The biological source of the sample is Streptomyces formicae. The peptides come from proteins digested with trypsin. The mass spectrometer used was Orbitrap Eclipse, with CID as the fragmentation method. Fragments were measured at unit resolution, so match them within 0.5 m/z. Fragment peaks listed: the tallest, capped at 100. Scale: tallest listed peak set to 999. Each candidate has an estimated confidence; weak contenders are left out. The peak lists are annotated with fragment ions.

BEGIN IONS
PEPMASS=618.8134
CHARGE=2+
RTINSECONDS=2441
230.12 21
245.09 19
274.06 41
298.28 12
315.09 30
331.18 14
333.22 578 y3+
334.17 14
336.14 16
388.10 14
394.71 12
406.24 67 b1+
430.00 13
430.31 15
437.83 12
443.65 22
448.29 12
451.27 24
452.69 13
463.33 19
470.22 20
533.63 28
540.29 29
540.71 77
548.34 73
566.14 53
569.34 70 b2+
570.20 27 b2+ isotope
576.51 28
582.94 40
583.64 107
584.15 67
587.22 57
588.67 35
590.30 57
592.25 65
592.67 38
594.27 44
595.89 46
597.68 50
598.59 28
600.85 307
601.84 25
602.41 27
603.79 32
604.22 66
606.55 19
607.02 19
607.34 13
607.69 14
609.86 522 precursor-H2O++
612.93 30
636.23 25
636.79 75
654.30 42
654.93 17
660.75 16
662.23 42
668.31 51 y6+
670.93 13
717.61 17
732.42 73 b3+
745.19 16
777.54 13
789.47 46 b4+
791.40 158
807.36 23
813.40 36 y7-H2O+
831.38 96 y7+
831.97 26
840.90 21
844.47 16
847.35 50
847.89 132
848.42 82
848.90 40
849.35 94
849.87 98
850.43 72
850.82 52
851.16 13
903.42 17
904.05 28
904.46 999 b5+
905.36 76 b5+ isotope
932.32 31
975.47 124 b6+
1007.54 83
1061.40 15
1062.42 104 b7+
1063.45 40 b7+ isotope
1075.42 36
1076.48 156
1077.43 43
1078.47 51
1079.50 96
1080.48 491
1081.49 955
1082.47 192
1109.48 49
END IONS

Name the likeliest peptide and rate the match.
[TMTpro]-TYYGDASR
How sure: 99%
Next best: none in contention